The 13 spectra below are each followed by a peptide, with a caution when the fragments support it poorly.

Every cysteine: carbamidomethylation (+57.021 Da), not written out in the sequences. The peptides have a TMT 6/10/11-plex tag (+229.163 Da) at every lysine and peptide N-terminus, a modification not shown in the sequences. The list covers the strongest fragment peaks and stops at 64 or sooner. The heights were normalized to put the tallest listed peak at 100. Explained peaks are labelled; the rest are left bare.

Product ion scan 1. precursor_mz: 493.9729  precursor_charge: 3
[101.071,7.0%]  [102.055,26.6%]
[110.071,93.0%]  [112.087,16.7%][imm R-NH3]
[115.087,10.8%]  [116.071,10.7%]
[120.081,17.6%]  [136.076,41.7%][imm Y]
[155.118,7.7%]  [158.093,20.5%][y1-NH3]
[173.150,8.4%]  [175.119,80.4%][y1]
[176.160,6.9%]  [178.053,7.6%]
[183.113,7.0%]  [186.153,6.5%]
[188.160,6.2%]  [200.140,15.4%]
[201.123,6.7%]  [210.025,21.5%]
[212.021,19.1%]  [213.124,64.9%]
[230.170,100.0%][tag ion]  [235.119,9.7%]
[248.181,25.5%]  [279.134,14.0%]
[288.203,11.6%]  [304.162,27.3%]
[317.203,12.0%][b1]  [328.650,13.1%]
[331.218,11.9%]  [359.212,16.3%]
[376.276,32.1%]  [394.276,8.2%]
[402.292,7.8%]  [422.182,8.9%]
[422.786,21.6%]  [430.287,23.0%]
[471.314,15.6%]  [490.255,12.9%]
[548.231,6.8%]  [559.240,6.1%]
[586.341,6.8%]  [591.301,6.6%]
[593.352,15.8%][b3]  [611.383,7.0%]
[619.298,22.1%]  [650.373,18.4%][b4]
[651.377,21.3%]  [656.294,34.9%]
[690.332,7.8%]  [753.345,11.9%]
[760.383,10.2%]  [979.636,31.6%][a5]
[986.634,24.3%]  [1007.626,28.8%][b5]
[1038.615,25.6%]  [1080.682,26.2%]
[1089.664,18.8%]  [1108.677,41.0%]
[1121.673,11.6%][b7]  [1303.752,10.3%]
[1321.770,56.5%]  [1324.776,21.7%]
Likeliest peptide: SYIGKGGLAR
Probability: 80%
Neutral mass: 1478.897 Da

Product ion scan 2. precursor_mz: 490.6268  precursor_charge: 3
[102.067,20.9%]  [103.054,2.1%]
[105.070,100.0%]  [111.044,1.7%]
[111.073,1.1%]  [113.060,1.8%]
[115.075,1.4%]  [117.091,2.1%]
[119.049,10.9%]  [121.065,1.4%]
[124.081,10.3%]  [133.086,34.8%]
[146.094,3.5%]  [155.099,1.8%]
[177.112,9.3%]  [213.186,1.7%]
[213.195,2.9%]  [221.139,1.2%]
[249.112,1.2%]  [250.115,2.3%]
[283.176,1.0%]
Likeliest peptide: unknown
Neutral mass: 1468.859 Da

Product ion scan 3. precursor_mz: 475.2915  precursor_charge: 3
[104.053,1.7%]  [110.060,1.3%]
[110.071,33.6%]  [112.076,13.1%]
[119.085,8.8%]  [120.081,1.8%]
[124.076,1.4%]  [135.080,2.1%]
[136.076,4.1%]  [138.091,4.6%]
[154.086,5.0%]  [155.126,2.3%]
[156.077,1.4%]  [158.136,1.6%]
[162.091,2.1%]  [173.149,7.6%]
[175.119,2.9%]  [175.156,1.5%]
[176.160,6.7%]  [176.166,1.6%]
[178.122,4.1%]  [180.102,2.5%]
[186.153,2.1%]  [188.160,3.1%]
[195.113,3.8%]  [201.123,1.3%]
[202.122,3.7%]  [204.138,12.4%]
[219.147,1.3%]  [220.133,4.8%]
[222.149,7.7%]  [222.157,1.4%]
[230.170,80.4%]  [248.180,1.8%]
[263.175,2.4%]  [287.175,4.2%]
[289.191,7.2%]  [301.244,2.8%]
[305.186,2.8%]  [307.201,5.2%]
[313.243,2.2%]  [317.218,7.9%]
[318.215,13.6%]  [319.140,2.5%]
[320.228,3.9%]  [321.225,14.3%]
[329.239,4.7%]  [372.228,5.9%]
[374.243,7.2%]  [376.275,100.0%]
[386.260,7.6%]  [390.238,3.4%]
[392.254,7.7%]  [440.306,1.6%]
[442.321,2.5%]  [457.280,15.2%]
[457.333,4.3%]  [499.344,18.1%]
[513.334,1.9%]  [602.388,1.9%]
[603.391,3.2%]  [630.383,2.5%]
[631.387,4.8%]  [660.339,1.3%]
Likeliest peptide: unidentified
Neutral mass: 1422.853 Da

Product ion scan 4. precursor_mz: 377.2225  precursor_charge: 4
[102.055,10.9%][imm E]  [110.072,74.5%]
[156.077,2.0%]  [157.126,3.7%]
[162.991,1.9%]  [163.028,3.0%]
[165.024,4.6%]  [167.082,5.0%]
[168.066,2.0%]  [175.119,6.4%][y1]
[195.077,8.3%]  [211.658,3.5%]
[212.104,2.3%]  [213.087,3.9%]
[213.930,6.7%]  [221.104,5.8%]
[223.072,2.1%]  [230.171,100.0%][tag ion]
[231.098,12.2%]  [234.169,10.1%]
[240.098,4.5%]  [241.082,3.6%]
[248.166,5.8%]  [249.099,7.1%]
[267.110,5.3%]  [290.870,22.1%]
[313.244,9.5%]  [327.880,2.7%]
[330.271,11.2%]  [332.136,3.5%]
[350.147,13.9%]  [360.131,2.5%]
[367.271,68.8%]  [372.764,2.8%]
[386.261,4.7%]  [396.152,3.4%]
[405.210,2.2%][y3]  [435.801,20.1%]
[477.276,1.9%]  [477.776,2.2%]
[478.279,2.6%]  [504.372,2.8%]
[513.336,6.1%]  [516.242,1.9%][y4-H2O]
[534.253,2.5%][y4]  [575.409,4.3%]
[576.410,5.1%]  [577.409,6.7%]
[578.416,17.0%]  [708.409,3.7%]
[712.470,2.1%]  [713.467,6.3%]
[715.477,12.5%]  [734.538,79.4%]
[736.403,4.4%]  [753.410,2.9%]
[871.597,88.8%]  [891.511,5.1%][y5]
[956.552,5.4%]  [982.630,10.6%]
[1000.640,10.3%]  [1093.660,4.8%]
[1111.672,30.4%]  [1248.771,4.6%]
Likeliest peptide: VTQGKEETR
Probability: 60%
Neutral mass: 1504.861 Da

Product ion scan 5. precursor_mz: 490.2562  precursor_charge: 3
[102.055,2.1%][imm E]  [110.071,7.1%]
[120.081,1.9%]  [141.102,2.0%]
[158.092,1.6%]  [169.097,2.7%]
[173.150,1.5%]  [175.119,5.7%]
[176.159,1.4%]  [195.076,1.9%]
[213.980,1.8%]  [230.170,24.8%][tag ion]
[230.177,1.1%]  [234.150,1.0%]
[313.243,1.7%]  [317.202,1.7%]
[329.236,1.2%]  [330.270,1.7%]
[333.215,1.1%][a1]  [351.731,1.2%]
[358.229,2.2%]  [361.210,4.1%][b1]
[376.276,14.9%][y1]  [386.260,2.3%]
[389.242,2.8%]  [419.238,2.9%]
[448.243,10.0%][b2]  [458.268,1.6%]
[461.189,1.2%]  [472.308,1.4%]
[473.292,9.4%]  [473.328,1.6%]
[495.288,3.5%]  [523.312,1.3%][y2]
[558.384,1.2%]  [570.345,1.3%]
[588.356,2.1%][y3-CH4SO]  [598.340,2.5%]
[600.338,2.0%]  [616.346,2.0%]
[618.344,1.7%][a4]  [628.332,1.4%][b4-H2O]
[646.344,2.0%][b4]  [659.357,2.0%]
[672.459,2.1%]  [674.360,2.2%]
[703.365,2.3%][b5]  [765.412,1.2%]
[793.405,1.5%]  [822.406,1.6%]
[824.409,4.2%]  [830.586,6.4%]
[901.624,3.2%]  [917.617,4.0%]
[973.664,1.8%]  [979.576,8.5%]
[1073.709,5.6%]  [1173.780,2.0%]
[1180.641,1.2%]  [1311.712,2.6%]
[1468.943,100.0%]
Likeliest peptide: MSPTGNEM[+15.9949]K
Probability: 90%
Neutral mass: 1467.747 Da

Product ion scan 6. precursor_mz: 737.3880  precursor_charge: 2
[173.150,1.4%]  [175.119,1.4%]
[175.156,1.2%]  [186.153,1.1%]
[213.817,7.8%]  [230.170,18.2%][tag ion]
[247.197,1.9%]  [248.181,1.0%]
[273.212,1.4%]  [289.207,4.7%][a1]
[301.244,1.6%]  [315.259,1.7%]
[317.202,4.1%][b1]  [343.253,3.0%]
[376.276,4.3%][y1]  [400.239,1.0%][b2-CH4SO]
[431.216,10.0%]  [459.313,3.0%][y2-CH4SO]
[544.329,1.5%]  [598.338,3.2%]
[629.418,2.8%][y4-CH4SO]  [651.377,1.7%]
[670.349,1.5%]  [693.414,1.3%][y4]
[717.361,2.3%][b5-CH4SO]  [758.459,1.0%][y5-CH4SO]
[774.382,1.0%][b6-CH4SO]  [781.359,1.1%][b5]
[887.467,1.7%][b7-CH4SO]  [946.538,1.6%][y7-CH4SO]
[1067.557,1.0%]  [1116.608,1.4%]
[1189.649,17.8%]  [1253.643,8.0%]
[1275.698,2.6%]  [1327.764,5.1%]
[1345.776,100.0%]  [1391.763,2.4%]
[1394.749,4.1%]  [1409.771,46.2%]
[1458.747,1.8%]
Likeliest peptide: SM[+15.9949]STEGLM[+15.9949]K
Probability: 90%
Neutral mass: 1472.761 Da

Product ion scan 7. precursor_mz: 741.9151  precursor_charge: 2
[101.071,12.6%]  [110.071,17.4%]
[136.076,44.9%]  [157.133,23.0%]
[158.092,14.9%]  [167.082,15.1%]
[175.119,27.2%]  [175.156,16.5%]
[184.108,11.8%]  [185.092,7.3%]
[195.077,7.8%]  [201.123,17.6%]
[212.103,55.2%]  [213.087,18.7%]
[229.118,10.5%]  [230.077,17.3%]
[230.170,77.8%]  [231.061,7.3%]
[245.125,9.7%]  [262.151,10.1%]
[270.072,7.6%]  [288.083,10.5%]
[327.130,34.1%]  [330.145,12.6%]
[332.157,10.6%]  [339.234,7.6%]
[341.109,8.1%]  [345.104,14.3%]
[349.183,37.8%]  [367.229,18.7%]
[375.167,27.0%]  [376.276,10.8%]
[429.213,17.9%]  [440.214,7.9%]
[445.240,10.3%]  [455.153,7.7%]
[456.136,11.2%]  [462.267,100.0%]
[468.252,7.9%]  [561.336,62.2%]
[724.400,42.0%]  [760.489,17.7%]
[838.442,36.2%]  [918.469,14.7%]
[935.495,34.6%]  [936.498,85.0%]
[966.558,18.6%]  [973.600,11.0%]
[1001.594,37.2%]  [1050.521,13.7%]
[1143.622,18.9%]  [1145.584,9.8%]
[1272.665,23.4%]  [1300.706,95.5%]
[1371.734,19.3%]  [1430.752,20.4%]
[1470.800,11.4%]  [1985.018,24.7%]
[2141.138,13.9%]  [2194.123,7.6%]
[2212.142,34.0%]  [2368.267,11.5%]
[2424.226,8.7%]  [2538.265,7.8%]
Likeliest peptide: none found
Neutral mass: 1481.816 Da

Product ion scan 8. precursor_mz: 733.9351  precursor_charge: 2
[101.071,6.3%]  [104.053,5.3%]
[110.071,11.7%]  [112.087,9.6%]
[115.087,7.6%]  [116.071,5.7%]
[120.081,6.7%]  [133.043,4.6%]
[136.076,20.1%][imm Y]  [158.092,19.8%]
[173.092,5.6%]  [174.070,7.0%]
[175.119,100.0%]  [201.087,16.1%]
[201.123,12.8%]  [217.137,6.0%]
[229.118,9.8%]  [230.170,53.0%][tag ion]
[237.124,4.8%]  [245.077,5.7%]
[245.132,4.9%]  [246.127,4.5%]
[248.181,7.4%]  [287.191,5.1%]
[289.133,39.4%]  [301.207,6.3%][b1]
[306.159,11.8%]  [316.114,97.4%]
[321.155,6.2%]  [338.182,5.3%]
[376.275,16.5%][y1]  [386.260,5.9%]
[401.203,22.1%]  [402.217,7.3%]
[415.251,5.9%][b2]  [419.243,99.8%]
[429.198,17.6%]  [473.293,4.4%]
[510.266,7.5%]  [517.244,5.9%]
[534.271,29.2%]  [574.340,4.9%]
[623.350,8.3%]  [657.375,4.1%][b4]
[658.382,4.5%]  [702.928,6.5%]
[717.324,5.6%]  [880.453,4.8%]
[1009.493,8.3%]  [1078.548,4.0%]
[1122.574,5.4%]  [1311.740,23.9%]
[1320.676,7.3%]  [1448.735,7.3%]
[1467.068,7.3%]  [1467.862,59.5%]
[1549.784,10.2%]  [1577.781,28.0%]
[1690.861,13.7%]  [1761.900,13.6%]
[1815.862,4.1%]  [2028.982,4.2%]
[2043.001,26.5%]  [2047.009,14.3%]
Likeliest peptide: ANLEISYAK
Probability: 40%
Neutral mass: 1465.856 Da

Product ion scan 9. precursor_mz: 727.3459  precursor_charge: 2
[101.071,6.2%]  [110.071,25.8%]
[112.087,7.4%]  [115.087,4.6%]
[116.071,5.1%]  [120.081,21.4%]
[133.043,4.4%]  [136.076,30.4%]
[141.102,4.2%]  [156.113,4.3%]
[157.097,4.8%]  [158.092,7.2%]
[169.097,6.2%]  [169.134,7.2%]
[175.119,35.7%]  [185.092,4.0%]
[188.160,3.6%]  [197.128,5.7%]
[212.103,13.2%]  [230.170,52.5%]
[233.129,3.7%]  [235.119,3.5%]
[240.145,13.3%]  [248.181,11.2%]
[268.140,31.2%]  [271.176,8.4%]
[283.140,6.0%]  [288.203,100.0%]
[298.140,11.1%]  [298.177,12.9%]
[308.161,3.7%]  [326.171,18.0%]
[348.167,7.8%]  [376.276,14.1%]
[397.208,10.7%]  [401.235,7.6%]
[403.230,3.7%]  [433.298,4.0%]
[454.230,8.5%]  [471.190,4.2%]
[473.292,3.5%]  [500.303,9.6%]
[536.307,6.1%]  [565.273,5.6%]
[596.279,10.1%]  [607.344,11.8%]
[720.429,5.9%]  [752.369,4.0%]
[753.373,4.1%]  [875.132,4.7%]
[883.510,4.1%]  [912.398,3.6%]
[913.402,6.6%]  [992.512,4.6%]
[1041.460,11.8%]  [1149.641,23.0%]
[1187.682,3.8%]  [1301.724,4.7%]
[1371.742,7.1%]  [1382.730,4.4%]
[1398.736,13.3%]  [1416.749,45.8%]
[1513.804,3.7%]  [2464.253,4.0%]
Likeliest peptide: no peptide assigned
Neutral mass: 1452.677 Da

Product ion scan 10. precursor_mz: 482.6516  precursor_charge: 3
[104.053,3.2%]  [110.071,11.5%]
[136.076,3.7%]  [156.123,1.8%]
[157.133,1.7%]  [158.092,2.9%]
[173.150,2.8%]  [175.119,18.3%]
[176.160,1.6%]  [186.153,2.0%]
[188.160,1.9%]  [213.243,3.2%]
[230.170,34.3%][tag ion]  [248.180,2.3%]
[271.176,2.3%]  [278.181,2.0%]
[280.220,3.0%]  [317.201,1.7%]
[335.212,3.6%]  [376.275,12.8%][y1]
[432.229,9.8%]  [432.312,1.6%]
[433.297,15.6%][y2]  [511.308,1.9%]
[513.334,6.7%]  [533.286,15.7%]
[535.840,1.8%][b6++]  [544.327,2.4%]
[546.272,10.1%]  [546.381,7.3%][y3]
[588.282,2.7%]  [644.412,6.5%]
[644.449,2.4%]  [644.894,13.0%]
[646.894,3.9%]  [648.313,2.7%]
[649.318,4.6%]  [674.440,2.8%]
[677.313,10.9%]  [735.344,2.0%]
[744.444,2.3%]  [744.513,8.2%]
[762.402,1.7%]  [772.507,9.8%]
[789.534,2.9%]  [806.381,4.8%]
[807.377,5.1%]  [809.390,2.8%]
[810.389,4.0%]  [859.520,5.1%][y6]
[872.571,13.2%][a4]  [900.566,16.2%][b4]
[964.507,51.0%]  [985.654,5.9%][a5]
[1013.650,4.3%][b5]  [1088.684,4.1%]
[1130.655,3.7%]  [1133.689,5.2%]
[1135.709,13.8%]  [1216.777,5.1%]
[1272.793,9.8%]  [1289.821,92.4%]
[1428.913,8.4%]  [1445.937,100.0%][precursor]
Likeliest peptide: KQNALGK
Probability: 60%
Neutral mass: 1444.933 Da

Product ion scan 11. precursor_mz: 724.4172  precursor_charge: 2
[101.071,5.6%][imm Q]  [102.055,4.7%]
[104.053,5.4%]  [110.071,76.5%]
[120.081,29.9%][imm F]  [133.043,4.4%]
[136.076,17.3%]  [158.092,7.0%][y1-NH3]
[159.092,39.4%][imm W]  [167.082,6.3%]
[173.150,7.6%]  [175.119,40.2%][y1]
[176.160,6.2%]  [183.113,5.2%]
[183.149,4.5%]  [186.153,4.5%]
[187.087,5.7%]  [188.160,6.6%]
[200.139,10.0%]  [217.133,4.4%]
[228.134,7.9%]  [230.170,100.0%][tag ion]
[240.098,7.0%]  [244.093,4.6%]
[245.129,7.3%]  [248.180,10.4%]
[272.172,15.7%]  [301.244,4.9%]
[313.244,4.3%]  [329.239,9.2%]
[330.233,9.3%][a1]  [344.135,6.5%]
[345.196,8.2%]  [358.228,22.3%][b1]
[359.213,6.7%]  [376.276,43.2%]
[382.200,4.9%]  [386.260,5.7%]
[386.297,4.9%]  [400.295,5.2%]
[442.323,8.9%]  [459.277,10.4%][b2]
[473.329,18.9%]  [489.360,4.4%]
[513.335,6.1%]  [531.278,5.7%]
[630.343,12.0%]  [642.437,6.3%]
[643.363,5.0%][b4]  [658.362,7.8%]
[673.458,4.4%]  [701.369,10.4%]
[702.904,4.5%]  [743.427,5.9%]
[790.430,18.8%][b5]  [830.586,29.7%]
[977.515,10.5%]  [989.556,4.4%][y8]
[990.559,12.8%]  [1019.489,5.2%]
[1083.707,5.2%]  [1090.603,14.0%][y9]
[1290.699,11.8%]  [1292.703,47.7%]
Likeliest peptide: QTPSFWILAR
Probability: 70%
Neutral mass: 1446.820 Da

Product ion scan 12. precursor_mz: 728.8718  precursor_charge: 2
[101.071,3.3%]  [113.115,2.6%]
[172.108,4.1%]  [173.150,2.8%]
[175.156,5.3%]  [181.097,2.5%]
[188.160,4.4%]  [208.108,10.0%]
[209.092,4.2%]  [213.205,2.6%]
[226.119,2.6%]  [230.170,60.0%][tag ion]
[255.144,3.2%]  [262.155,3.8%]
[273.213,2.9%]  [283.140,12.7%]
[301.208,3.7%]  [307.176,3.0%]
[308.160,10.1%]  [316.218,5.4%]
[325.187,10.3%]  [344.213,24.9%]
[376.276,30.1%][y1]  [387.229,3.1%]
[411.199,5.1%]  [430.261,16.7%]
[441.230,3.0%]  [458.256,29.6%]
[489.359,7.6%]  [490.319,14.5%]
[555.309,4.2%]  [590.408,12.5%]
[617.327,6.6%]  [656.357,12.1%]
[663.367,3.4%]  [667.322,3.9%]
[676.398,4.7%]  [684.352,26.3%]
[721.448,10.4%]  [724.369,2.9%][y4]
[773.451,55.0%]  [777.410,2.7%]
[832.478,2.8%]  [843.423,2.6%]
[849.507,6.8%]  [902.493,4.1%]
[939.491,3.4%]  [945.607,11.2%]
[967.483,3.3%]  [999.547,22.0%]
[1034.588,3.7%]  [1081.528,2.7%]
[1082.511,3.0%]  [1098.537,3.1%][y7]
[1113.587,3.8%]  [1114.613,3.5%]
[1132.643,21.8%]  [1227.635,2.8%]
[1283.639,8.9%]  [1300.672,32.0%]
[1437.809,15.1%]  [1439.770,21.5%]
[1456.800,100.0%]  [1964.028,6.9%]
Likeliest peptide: ETCIGMCK
Probability: 35%
Neutral mass: 1455.729 Da

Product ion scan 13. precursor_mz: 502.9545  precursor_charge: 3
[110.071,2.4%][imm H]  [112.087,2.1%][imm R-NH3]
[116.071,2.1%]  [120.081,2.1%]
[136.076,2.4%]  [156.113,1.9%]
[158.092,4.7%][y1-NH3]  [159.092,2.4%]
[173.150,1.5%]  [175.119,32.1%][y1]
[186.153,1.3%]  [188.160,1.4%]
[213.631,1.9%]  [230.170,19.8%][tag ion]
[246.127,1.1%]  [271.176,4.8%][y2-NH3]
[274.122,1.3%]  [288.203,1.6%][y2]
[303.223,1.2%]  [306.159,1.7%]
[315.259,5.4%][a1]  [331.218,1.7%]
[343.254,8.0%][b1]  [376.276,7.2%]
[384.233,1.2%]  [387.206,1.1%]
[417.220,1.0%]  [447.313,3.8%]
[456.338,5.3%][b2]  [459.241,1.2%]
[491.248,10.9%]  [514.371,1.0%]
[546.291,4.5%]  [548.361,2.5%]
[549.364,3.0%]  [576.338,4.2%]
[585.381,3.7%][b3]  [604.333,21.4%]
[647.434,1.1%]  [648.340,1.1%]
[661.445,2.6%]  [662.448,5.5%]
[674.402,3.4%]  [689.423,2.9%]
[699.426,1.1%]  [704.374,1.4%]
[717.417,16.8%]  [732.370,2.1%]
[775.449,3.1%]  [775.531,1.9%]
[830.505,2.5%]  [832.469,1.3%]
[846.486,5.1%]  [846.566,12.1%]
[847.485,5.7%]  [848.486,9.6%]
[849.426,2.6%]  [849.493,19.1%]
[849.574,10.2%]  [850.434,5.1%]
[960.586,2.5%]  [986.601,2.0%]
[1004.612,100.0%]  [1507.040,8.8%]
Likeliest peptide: LIEPPHTDSLR
Probability: 55%
Neutral mass: 1505.842 Da

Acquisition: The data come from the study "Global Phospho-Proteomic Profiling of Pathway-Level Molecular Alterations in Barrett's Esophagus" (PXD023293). Sampled organism(s): Homo sapiens. Proteins were proteolysed with trypsin. Source instrument: Q Exactive HF-X. These are deconvoluted peaks, so an ion of higher charge, the precursor included, can appear at its 1+ m/z.